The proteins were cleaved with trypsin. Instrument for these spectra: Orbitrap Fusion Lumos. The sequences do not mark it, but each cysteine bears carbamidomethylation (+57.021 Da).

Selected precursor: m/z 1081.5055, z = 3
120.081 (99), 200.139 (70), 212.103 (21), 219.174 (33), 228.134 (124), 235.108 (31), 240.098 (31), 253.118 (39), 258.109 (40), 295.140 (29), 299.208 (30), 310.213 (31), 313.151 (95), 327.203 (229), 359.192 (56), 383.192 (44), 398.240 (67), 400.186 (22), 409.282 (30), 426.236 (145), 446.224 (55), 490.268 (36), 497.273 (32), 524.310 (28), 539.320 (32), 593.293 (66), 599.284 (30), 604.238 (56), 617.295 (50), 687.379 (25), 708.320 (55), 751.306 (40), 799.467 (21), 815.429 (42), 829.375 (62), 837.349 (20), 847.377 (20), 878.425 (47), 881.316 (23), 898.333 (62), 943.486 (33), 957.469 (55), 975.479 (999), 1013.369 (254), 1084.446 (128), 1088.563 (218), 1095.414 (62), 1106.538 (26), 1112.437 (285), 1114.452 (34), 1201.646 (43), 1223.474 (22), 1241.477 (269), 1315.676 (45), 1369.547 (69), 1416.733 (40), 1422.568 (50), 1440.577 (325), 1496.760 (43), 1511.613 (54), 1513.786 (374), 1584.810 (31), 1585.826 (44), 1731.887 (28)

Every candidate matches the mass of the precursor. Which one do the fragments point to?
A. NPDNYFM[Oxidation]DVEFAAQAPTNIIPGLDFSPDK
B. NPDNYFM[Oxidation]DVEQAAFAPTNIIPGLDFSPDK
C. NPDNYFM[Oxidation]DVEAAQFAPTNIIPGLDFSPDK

Choice B, NPDNYFM[Oxidation]DVEQAAFAPTNIIPGLDFSPDK. Number of matched b and y ions: 19 for A, 23 for B and 21 for C.

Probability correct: 98%
Fragment matches: {"975.479": "y9", "1513.786": "y14", "1440.577": "b12", "1112.437": "b9", "1241.477": "b10", "1013.369": "b8", "1088.563": "y10", "426.236": "internal-PTNI", "1084.446": "a9", "228.134": "internal-NI", "120.081": "imm(F)", "313.151": "internal-PTN", "200.139": "internal-NI-CO", "1369.547": "b11", "593.293": "y5", "898.333": "b7", "1095.414": "b9-NH3", "359.192": "y3", "604.238": "b5", "708.320": "y6", "446.224": "y4", "957.469": "y9-H2O", "1511.613": "b13", "617.295": "internal-PGLDFS", "1422.568": "b12-H2O", "878.425": "y8", "1315.676": "y12", "383.192": "internal-PGLD", "1585.826": "y15 isotope", "1496.760": "y14-NH3", "1201.646": "y11", "258.109": "internal-EQ", "751.306": "b6", "1416.733": "y13", "539.320": "internal-PTNII", "240.098": "internal-EQ-H2O", "235.108": "internal-FS", "1584.810": "y15", "295.140": "internal-PTN-H2O", "1731.887": "y16", "881.316": "b7-NH3", "1223.474": "b10-H2O", "212.103": "b2"}